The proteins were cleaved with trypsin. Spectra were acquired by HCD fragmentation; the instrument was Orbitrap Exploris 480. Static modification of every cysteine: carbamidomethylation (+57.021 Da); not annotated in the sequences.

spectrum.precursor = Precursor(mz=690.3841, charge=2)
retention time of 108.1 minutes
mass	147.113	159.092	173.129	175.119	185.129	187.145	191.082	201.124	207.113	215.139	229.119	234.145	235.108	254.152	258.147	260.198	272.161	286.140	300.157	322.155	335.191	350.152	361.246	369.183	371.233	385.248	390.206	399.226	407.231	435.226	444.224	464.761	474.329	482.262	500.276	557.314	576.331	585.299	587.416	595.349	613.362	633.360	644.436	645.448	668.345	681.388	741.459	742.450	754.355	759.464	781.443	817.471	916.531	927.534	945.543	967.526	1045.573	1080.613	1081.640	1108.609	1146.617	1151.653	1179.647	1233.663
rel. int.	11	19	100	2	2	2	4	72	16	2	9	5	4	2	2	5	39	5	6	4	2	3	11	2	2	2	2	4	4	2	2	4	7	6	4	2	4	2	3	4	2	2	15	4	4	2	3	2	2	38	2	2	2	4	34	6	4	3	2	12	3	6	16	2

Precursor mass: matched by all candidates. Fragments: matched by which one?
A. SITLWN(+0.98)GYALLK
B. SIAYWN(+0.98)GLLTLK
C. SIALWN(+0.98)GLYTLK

The peptide is SIAYWN(+0.98)GLLTLK (B). Per candidate, the matched b and y ions number 5 for A, 14 for B and 9 for C.

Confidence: very strong
Identified fragments: [(173.129, "a2"), (201.124, "b2"), (272.161, "b3"), (759.464, "y7"), (945.543, "y8"), (159.092, "immonium W"), (207.113, "internal AY-CO"), (1179.647, "y10"), (644.436, "y6"), (1108.609, "y9"), (361.246, "y3"), (147.113, "y1"), (474.329, "y4"), (286.140, "internal N(+0.98)GL"), (260.198, "y2"), (235.108, "internal AY"), (407.231, "a4"), (399.226, "internal N(+0.98)GLL"), (927.534, "y8-H2O"), (322.155, "internal YW-CO"), (464.761, "y8-NH3^2+"), (741.459, "y7-H2O"), (350.152, "internal YW"), (587.416, "y5"), (215.139, "internal LT"), (435.226, "b4"), (1233.663, "b11"), (371.233, "y7-H2O^2+"), (185.129, "internal IA"), (385.248, "internal GLLT"), (187.145, "internal LT-CO"), (254.152, "b3-H2O")]